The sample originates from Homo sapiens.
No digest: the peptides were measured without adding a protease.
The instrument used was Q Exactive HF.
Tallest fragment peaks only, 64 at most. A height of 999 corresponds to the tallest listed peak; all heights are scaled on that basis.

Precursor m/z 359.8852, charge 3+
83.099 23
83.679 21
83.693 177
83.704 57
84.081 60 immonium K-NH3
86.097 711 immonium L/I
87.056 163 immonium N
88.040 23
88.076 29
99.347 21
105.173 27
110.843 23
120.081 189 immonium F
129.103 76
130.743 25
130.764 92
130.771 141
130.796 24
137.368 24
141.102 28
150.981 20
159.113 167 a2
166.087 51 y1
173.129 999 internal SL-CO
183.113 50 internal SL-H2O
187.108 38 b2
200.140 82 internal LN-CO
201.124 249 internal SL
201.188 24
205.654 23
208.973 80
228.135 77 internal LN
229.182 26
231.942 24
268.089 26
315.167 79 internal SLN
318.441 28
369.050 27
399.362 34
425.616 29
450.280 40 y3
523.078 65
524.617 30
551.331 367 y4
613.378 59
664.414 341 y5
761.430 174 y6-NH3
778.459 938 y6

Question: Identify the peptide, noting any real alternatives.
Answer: VSLNLTRKF - near certain

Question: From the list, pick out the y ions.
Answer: y1, y3, y4, y5 and y6.

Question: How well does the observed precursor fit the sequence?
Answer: -0.4 ppm, based on a calculated m/z of 359.8854.

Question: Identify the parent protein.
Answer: Dual specificity tyrosine-phosphorylation-regulated kinase 1A (DYRK1A, Q13627), residues 257 to 265.